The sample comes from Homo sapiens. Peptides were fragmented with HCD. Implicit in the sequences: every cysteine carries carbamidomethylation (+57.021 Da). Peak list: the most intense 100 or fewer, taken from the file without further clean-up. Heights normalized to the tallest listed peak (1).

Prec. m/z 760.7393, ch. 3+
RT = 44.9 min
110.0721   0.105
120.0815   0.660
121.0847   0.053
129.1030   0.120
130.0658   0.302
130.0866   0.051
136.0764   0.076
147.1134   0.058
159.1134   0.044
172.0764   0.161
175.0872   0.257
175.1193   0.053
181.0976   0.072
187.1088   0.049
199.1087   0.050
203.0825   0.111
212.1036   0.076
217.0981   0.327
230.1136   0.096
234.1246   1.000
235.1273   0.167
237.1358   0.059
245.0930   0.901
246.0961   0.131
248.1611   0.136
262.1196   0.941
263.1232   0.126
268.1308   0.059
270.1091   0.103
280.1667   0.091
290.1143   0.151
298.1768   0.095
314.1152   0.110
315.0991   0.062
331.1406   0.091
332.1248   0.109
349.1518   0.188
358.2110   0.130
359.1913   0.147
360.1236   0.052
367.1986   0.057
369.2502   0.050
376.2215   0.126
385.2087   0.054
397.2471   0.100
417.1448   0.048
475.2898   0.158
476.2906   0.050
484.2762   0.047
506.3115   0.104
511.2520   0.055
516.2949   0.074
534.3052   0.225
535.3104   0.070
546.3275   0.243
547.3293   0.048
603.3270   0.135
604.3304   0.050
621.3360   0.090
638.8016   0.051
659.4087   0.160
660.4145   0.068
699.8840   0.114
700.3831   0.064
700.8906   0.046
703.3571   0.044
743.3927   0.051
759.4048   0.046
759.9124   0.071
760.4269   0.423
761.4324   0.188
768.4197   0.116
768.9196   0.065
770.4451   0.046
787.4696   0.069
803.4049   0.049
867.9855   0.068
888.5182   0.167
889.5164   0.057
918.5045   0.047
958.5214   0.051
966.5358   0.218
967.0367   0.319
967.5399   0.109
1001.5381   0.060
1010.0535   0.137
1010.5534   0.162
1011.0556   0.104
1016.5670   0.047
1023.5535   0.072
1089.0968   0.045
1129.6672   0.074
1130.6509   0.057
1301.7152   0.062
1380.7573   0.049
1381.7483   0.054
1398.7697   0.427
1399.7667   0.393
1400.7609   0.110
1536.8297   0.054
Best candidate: NFSPTVVHPGDLQTQLAVQTK
Certainty: 0.99
Theoretical neutral mass: 2279.1910 Da
Protein: AP-2 complex subunit alpha-1 (AP2A1, O95782)
Location: 790-810
Protein's organism: Homo sapiens
Precursor neutral mass: 2279.196 Da
Fragment ions: 110.0721 -> H immonium; 120.0815 -> F immonium; 121.0847 -> F immonium iso1; 129.1030 -> y1-H2O; 130.0866 -> y1-NH3; 147.1134 -> y1; 181.0976 -> PT-H2O internal; 199.1087 -> PT internal; 212.1036 -> QT-H2O internal; 230.1136 -> QT internal; 234.1246 -> a2; 235.1273 -> a2 iso1; 237.1358 -> VH internal; 245.0930 -> b2-NH3; 246.0961 -> b2-NH3 iso1; 248.1611 -> y2; 262.1196 -> b2; 263.1232 -> b2 iso1; 270.1091 -> PGD internal; 280.1667 -> PTV-H2O internal; 298.1768 -> PTV internal; 331.1406 -> b3-H2O; 332.1248 -> b3-NH3; 349.1518 -> b3; 358.2110 -> y3-H2O; 359.1913 -> y3-NH3; 376.2215 -> y3; 385.2087 -> SPTV internal; 397.2471 -> PTVV internal; 475.2898 -> y4; 476.2906 -> y4 iso1; 511.2520 -> PGDLQ internal; 534.3052 -> PTVVH internal; 535.3104 -> PTVVH internal iso1; 546.3275 -> y5; 547.3293 -> y5 iso1; 659.4087 -> y6; 660.4145 -> y6 iso1; 699.8840 -> y13^2+; 700.3831 -> y13^2+ iso1; 700.8906 -> y13^2+ iso2; 768.4197 -> y14^2+; 768.9196 -> y14^2+ iso1; 770.4451 -> y7-NH3; 787.4696 -> y7; 888.5182 -> y8; 889.5164 -> y8 iso1; 966.5358 -> y18^2+; 967.0367 -> y18^2+ iso1; 967.5399 -> y18^2+ iso2; 1001.5381 -> y19-NH3^2+; 1010.0535 -> y19^2+; 1010.5534 -> y19^2+ iso1; 1011.0556 -> y19^2+ iso2; 1016.5670 -> y9; 1129.6672 -> y10; 1301.7152 -> y12; 1380.7573 -> y13-H2O; 1381.7483 -> y13-NH3; 1398.7697 -> y13; 1399.7667 -> y13 iso1; 1400.7609 -> y13 iso2